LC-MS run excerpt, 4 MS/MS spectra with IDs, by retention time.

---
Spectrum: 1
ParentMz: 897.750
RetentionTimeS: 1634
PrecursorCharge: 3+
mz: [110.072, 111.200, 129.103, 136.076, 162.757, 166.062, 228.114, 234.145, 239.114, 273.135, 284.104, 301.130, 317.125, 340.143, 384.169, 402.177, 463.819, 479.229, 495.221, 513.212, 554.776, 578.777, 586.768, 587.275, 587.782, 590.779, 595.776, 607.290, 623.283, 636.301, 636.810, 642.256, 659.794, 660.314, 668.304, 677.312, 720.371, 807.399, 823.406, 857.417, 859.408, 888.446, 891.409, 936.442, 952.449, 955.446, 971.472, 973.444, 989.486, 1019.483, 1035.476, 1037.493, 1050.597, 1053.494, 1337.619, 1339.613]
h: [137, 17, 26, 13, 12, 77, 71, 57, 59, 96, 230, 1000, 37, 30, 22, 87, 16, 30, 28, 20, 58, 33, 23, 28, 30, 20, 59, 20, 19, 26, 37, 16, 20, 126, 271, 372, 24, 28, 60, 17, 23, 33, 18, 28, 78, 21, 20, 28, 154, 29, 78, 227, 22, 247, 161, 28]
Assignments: 234.145: y2; 479.229: y4; 607.290: y5; 720.371: y6; 807.399: y7; 936.442: y8; 1037.493: y9; 587.782: y10 2+; 1337.619: y11; 129.103: y1-H2O; 1019.483: y9-H2O; 578.777: y10-H2O 2+; 660.314: y11-H2O 2+; 384.169: int YHT-H2O; 402.177: int YHT; 110.072: immonium H; 136.076: immonium Y
Best hit: [+42.0106]-QRDFSETYERYHTESLQNMSK [0.90]
Modifications: acetylation on the N-terminus | Explained intensity: 24%

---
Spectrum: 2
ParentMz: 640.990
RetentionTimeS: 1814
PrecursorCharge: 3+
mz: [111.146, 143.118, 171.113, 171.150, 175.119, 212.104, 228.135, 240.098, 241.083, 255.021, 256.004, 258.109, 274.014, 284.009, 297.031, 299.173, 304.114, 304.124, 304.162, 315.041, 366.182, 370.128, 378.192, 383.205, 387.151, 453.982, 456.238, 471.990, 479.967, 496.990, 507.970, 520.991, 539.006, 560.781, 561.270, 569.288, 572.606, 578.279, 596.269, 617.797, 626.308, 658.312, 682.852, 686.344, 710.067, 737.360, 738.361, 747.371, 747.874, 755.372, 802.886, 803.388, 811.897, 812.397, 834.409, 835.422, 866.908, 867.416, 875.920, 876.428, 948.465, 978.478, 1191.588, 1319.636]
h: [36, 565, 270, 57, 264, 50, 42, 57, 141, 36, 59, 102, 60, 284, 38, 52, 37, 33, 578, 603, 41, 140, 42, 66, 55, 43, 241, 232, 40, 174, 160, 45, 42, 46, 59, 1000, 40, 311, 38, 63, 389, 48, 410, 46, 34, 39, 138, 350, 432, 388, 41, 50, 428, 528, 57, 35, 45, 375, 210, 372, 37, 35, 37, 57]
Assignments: 175.119: y1; 304.162: y2; 561.270: y5; 658.312: y6; 755.372: y7; 378.192: y7 2+; 456.238: y8 2+; 569.288: y10 2+; 626.308: y11 2+; 682.852: y12 2+; 747.371: y13 2+; 811.897: y14 2+; 875.920: y15 2+; 171.113: b2; 299.173: b3; 737.360: y7-H2O; 560.781: y10-NH3 2+; 617.797: y11-NH3 2+; 738.361: y13-H2O 2+; 802.886: y14-H2O 2+; 803.388: y14-NH3 2+; 866.908: y15-H2O 2+; 867.416: y15-NH3 2+; 143.118: a2; 212.104: int NP; 228.135: int VQ; 240.098: int QE-H2O; 258.109: int QE; 383.205: int PER; 387.151: int QEE; 747.874: y13 2+ iso1; 812.397: y14 2+ iso1; 876.428: y15 2+ iso1
Best hit: AVQEELNPERPPGAEER [0.99]
Modifications: none | Explained intensity: 72%

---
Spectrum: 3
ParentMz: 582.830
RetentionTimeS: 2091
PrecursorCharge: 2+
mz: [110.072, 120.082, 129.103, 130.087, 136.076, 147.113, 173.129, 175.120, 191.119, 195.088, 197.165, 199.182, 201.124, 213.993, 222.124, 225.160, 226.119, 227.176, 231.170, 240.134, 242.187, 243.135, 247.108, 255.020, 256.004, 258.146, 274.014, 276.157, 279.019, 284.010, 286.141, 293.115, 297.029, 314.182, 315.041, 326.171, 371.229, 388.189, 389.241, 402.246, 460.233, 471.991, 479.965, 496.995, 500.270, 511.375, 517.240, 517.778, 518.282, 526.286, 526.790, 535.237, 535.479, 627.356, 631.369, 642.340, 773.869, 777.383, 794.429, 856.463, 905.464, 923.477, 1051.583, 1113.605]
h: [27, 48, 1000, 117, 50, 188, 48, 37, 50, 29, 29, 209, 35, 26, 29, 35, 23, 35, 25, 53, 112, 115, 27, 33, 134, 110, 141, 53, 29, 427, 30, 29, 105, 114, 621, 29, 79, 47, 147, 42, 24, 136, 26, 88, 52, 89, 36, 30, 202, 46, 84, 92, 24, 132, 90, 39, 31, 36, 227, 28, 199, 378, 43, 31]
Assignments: 147.113: y1; 276.157: y2; 389.241: y3; 518.282: y4; 631.369: y5; 794.429: y6; 923.477: y7; 526.286: y8 2+; 242.187: b2; 371.229: b3; 129.103: y1-H2O; 130.087: y1-NH3; 258.146: y2-H2O; 500.270: y4-H2O; 905.464: y7-H2O; 517.778: y8-NH3 2+; 225.160: b2-NH3; 136.076: immonium Y
Best hit: IKEYLELEK [0.99]
Modifications: none | Explained intensity: 47%

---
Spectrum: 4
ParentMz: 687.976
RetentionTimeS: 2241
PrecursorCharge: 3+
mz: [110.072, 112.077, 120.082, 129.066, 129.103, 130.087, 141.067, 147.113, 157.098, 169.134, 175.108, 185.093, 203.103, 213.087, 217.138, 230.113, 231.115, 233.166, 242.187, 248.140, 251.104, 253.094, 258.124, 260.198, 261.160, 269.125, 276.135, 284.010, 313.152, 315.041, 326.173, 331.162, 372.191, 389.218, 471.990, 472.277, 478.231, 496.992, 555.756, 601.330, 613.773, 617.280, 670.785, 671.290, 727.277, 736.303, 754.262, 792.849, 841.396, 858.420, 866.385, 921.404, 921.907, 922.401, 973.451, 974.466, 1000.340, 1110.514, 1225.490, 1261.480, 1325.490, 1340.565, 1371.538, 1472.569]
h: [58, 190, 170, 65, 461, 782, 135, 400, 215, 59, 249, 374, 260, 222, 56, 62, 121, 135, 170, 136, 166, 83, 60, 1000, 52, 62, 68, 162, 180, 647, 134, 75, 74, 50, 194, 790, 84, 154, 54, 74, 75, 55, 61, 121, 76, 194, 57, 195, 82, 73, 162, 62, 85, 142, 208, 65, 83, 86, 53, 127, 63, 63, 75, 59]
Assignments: 147.113: y1; 260.198: y2; 472.277: y4; 858.420: y7; 973.451: y8; 1110.514: y9; 555.756: y9 2+; 1340.565: y11; 670.785: y11 2+; 736.303: y12 2+; 792.849: y13 2+; 866.385: y14 2+; 203.103: b2; 331.162: b3; 478.231: b4; 129.103: y1-H2O; 130.087: y1-NH3; 242.187: y2-H2O; 841.396: y7-NH3; 921.404: y15-H2O 2+; 921.907: y15-NH3 2+; 185.093: b2-H2O; 313.152: b3-H2O; 175.108: a2; 213.087: int PD; 230.113: int TQ; 233.166: int FL-CO; 248.140: int QF-CO; 253.094: int DH; 261.160: int FL; 276.135: int QF; 326.173: int PDL; 389.218: int QFL; 110.072: immonium H; 120.082: immonium F; 922.401: y15-NH3 2+ iso1
Best hit: TTQFLMDDHDQEEPDLK [0.99]
Modifications: none | Explained intensity: 69%

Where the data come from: Sample source (organism): Homo sapiens. Fragmentation | HCD.